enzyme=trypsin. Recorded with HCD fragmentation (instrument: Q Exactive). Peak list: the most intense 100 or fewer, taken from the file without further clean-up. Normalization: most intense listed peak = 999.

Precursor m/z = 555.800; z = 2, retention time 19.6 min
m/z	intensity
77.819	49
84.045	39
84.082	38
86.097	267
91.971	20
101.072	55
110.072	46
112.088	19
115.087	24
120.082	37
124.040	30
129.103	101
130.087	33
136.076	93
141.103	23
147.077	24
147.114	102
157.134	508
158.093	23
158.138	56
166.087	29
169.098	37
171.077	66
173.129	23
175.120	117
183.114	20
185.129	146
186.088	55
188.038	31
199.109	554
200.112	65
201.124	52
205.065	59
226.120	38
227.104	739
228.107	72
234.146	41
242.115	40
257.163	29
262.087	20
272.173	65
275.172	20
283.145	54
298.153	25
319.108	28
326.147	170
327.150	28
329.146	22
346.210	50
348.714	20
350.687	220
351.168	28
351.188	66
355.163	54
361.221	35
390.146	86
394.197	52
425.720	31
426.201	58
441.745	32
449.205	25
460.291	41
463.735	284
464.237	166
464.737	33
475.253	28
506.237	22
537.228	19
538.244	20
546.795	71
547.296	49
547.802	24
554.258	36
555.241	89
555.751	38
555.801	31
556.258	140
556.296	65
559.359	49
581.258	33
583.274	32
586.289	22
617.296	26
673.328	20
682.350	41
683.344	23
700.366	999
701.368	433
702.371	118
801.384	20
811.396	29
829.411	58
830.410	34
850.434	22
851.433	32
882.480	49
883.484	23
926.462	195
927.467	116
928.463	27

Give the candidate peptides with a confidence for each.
{"ALPEPQEAQK": "99%"}

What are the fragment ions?
84.05 → imm(E-18)
84.08 → imm(K-17)
86.10 → imm(L/I)
101.07 → imm(Q)
129.10 → y1-18
130.09 → y1-17
147.11 → y1
157.13 → a2
158.14 → a2 iso1
185.13 → b2
199.11 → internal PE-28
200.11 → internal PE-28 iso1
226.12 → internal PQ
227.10 → internal PE
228.11 → internal PE iso1
257.16 → y2-18
275.17 → y2
329.15 → internal QEA
346.21 → y3
350.69 → y6^2
351.19 → y6^2 iso1
355.16 → internal EPQ
426.20 → internal PQEA
463.74 → y8^2
464.24 → y8^2 iso1
464.74 → y8^2 iso2
475.25 → y4
546.80 → parent-18^2
547.30 → parent-18^2 iso1
547.80 → parent-18^2 iso2
554.26 → internal PQEAQ
581.26 → internal PEPQE
586.29 → y5-17
682.35 → y6-18
683.34 → y6-17
700.37 → y6
701.37 → y6 iso1
702.37 → y6 iso2
811.40 → y7-18
829.41 → y7
830.41 → y7 iso1
926.46 → y8
927.47 → y8 iso1
928.46 → y8 iso2

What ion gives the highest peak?
Identity of m/z 700.366: y6 - the last 6 residues (PQEAQK), charge 1+.

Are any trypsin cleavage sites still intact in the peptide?
No.

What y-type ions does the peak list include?
y1, y2, y3, y4, y6, y7 and y8.